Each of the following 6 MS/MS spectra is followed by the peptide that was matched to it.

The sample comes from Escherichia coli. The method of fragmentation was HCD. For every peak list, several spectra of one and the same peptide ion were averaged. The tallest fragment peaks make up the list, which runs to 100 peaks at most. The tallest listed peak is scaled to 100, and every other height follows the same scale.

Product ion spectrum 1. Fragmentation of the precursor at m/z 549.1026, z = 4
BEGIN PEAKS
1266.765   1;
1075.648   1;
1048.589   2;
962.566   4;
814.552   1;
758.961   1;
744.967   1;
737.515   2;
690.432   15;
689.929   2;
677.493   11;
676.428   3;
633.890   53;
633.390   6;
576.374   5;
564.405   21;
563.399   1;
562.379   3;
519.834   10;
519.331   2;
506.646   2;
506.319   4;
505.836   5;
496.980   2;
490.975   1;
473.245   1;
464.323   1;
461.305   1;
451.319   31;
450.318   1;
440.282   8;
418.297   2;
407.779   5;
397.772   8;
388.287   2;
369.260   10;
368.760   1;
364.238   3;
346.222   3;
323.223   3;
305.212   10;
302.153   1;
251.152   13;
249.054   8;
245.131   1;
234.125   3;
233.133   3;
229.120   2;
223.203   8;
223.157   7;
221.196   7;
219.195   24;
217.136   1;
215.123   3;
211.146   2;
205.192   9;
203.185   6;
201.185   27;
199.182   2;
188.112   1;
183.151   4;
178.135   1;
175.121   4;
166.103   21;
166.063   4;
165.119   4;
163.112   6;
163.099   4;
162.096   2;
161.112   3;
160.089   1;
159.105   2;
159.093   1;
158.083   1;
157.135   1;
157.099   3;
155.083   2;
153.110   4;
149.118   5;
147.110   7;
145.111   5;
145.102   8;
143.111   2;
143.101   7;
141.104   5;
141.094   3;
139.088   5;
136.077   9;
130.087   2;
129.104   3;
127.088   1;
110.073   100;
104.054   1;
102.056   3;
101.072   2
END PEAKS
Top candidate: (itraq8)-K(itraq8)GPFIDLHLLK(itraq8)
Confidence: 0.99
Modifications: an iTRAQ 8-plex tag on the N-terminus, an iTRAQ 8-plex tag on K1 and an iTRAQ 8-plex tag on K11; Calculated mass: 2192.3813 Da; Backbone bonds with an ion: 9 of 10; Species: Escherichia coli
Peak identities: 110.073 imm. H, 127.088 int. GP-CO, 155.083 int. GP, 217.136 int. PF-CO, 223.157 int. LH-CO, 229.120 int. ID, 245.131 int. PF, 251.152 int. LH, 302.153 int. GPF, 305.212 intact tag, 364.238 int. LHL, 369.260 b1++, 397.772 b2++, 407.779 y4++, 451.319 y1, 464.323 y5++, 473.245 int. PFID, 519.834 b4++, 564.405 y2, 576.374 b5++, 633.890 b6++, 677.493 y3, 690.432 b7++, 737.515 b1, 758.961 b8++, 814.552 y4, 1266.765 b6

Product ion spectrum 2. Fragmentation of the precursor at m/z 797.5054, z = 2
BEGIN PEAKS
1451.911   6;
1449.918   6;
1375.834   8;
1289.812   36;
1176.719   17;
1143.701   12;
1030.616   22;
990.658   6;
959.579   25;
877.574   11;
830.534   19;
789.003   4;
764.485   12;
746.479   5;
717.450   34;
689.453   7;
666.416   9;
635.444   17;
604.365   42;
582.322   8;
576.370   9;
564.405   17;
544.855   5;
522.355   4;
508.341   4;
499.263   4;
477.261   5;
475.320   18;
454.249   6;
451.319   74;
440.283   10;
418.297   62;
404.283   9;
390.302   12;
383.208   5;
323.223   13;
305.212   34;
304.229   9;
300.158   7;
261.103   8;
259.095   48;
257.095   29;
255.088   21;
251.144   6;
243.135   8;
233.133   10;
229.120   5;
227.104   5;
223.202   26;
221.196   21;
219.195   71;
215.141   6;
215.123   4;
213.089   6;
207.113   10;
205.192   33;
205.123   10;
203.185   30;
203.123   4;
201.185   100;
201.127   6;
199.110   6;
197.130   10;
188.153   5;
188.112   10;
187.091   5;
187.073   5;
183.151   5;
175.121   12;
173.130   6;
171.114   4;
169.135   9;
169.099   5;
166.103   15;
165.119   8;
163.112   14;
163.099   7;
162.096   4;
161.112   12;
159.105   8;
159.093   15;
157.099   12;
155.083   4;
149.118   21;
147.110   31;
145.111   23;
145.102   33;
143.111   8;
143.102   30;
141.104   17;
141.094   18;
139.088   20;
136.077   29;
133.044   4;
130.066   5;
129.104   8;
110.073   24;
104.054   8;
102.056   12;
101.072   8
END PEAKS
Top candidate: (itraq8)-LGELLEALK(itraq8)
Confidence: 0.99
Modifications: an iTRAQ 8-plex tag on the N-terminus and an iTRAQ 8-plex tag on K9; Calculated mass: 1592.9963 Da; Backbone bonds with an ion: 8 of 8; Species: Escherichia coli
Peak identities: 102.056 imm. E, 300.158 int. GEL, 305.212 intact tag, 390.302 a1, 418.297 b1, 451.319 y1, 475.320 b2, 564.405 y2, 576.370 a3, 604.365 b3, 635.444 y3, 689.453 a4, 717.450 b4, 746.479 y4-H2O, 764.485 y4, 789.003 prec-NH3++, 830.534 b5, 877.574 y5, 959.579 b6, 990.658 y6, 1030.616 b7, 1143.701 b8, 1176.719 y8

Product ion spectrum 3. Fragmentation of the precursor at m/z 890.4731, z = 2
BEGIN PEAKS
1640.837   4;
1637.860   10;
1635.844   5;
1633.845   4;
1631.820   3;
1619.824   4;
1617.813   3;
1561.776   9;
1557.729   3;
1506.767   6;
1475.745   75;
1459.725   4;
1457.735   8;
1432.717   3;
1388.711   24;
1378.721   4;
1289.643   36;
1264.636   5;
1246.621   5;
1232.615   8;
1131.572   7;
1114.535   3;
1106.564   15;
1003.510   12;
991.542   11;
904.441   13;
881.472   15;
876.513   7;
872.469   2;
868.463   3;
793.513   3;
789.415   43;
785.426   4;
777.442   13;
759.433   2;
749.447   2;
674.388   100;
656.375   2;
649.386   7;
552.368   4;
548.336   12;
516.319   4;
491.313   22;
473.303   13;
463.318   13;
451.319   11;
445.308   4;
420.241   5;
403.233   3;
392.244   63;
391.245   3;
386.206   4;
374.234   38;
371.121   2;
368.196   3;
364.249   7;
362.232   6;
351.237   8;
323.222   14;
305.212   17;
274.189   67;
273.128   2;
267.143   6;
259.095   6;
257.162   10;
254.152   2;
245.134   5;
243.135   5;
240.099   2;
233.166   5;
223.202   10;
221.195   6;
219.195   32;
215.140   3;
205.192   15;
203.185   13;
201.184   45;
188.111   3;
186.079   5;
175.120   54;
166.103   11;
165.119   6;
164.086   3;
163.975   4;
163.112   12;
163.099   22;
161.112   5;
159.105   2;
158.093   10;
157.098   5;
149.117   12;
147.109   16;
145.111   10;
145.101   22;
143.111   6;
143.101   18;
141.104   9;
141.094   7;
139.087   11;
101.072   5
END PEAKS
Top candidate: (itraq8)-SVGTQVDDGTLEVR
Confidence: 0.99
Modifications: an iTRAQ 8-plex tag on the N-terminus; Calculated mass: 1778.9317 Da; Backbone bonds with an ion: 12 of 13; Species: Escherichia coli
Peak identities: 101.072 imm. Q, 157.098 int. VG, 158.093 y1-NH3, 175.120 y1, 215.140 int. TL, 243.135 int. LE, 257.162 y2-NH3, 274.189 y2, 305.212 intact tag, 364.249 a1, 386.206 y3-NH3, 392.244 b1, 403.233 y3, 463.318 a2, 473.303 b2-H2O, 491.313 b2, 516.319 y4, 548.336 b3, 649.386 b4, 656.375 y6-H2O, 674.388 y6, 749.447 a5, 759.433 b5-H2O, 777.442 b5, 789.415 y7, 876.513 b6, 881.472 prec-H2O++, 904.441 y8, 991.542 b7, 1003.510 y9, 1106.564 b8, 1114.535 y10-NH3, 1131.572 y10, 1232.615 y11, 1246.621 b10-H2O, 1264.636 b10, 1289.643 y12, 1388.711 y13, 1506.767 b12

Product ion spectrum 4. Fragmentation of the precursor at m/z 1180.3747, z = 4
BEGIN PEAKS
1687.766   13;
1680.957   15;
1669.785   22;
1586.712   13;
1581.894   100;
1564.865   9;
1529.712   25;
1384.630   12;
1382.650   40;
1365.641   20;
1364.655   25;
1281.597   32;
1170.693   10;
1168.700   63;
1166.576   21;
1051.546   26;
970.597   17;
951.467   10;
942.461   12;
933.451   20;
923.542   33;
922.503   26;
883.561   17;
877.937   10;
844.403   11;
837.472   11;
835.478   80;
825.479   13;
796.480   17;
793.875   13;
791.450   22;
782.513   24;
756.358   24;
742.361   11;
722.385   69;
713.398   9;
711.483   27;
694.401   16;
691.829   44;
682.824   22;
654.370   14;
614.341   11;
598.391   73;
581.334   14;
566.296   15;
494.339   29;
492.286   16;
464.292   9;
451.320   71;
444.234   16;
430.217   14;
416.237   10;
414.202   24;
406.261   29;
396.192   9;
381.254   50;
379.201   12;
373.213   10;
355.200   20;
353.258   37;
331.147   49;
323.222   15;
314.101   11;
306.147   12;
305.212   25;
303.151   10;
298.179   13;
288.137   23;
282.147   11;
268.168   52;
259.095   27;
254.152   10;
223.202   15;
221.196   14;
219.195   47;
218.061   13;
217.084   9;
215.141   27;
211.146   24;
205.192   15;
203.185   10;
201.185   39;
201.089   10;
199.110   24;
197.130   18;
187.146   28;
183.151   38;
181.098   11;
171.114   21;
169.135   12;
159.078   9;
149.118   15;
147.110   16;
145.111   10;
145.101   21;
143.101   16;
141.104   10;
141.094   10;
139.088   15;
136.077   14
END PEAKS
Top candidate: (itraq8)-TC(cam)GVLSEDDTFGTITIAEPIGIIC(cam)GIVPTTNPTSTAIFK(itraq8)
Confidence: 0.99
Modifications: an iTRAQ 8-plex tag on the N-terminus, carbamidomethylation on C2, carbamidomethylation on C24 and an iTRAQ 8-plex tag on K39; Calculated mass: 4717.4696 Da; Backbone bonds with an ion: 20 of 38; Species: Escherichia coli
Peak identities: 268.168 int. PIG, 288.137 int. TFG-H2O, 298.179 int. VPT, 305.212 intact tag, 306.147 int. TFG, 331.147 int. IC(cam)G, 373.213 int. GTIT, 381.254 int. PIGI, 406.261 b1, 414.202 int. PTTN, 430.217 int. C(cam)GVL, 444.234 int. GIIC(cam), 451.320 y1, 494.339 int. PIGII, 566.296 b2, 598.391 y2, 654.370 int. PIGIIC(cam), 711.483 y3, 722.385 b4, 782.513 y4, 791.450 y12++, 835.478 b5, 883.561 y5, 922.503 b6, 970.597 y6, 1051.546 b7, 1166.576 b8, 1168.700 y8, 1281.597 b9, 1364.655 b10-H2O, 1365.641 b10-H2O isotope, 1382.650 b10, 1529.712 b11, 1564.865 y12-NH3, 1581.894 y12, 1669.785 b13-H2O, 1680.957 y13, 1687.766 b13

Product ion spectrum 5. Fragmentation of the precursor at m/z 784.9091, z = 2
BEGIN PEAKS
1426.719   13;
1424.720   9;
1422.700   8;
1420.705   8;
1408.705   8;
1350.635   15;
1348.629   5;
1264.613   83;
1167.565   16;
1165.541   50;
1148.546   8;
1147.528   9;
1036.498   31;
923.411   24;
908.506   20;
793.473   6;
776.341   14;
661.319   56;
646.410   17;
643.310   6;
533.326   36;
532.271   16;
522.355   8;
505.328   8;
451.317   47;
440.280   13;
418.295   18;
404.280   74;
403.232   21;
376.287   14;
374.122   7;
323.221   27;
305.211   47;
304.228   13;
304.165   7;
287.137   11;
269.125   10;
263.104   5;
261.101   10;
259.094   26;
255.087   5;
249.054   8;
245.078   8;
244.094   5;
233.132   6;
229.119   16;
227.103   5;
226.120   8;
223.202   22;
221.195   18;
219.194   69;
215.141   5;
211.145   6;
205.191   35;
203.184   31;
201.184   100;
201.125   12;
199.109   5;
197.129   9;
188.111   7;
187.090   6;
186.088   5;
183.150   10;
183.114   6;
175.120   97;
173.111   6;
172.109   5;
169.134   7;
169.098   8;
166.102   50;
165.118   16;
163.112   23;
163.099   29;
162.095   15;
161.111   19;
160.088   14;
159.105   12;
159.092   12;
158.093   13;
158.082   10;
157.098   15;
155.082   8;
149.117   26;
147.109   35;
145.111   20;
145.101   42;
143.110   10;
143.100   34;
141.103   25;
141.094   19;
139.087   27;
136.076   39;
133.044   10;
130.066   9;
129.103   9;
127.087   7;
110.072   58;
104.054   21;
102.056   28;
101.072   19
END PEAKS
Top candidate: (itraq8)-VELFDEEVER
Confidence: 0.99
Modifications: an iTRAQ 8-plex tag on the N-terminus; Calculated mass: 1567.8037 Da; Backbone bonds with an ion: 9 of 9; Species: Escherichia coli
Peak identities: 102.056 imm. E, 158.093 y1-NH3, 175.120 y1, 287.137 y2-NH3, 304.165 y2, 305.211 intact tag, 374.122 int. DEE, 376.287 a1, 403.232 y3, 404.280 b1, 505.328 a2, 532.271 y4, 533.326 b2, 643.310 y5-H2O, 646.410 b3, 661.319 y5, 776.341 y6, 793.473 b4, 908.506 b5, 923.411 y7, 1036.498 y8, 1147.528 y9-H2O, 1148.546 y9-H2O isotope, 1165.541 y9

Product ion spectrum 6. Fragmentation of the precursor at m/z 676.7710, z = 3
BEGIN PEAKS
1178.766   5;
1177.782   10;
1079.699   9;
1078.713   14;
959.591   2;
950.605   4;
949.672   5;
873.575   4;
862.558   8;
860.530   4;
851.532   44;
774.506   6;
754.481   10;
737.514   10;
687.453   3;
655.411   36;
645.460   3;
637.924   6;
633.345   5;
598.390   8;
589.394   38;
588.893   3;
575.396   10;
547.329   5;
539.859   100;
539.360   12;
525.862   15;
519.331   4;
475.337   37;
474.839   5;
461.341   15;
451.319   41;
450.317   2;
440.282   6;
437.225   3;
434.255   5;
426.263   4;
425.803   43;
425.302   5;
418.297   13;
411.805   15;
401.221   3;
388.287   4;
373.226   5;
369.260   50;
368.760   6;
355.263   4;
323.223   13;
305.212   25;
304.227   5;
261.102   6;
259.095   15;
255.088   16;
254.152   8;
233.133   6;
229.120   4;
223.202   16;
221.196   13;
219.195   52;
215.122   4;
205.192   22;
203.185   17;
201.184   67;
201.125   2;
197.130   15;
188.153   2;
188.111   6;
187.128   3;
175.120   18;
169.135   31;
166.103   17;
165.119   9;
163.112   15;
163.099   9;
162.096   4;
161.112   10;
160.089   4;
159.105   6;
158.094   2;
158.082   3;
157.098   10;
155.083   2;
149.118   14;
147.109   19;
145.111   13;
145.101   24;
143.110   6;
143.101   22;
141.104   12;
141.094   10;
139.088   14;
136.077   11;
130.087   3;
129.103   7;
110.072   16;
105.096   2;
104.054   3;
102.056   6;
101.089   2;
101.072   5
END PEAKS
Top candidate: (itraq8)-K(itraq8)LVEVPVGFK(itraq8)
Confidence: 0.99
Modifications: an iTRAQ 8-plex tag on the N-terminus, an iTRAQ 8-plex tag on K1 and an iTRAQ 8-plex tag on K10; Calculated mass: 2027.2911 Da; Backbone bonds with an ion: 9 of 9; Species: Escherichia coli
Peak identities: 102.056 imm. E, 254.152 int. PVG, 305.212 intact tag, 369.260 b1++, 401.221 int. PVGF, 425.803 b2++, 451.319 y1, 475.337 b3++, 539.859 b4++, 589.394 b5++, 598.390 y2, 637.924 b6++, 655.411 y3, 687.453 b7++, 737.514 b1, 754.481 y4, 851.532 y5, 949.672 b3, 950.605 y6, 1078.713 b4, 1079.699 b4 isotope, 1177.782 b5, 1178.766 b5 isotope